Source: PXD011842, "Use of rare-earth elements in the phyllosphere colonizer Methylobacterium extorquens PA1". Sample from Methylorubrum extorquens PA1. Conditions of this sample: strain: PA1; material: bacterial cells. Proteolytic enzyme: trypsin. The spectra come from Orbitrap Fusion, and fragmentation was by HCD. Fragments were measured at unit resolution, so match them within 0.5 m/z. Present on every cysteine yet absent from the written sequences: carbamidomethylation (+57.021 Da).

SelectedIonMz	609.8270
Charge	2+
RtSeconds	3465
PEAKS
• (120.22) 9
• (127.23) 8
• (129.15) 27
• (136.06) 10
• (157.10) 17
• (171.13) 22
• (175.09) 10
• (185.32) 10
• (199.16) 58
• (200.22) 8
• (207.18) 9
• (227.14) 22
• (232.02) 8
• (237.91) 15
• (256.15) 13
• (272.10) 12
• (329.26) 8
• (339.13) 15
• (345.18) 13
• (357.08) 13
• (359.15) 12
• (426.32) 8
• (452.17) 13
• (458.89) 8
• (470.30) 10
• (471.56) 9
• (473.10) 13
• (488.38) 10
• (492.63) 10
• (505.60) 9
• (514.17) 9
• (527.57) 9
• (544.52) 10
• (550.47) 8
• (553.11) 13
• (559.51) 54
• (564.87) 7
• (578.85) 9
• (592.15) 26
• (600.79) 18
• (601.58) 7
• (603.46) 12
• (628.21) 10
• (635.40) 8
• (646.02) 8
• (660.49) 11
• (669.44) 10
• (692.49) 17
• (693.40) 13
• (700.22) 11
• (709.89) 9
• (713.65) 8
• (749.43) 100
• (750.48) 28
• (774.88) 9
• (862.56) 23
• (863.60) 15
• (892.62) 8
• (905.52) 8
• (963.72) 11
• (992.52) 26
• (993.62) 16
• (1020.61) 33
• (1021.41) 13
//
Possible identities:
1. TPGTIGGFELAR, very high, 99%
Monoisotopic mass: 1217.6404 Da | Bonds covered: 10 of 11 | Source protein: Response regulator (BK022_16860, A0A1S1P3W7) | Organism: Methylorubrum extorquens | Observed mass: 1217.639 Da | Residues the ladder does not order: L10-A11
Labelled peaks:
120.22 F immonium
157.10 y(1)-18
171.13 a(2)
175.09 y(1)
199.16 b(2)
256.15 b(3)
329.26 a(4)
339.13 b(4)-18
357.08 b(4)
359.15 y(3)
470.30 b(5)
488.38 y(4)
559.51 y(11)^2+
600.79 prec-18^2+
635.40 y(5)
692.49 y(6)
749.43 y(7)
750.48 y(7) isotope
862.56 y(8)
863.60 y(8) isotope
963.72 y(9)
1020.61 y(10)
1021.41 y(10) isotope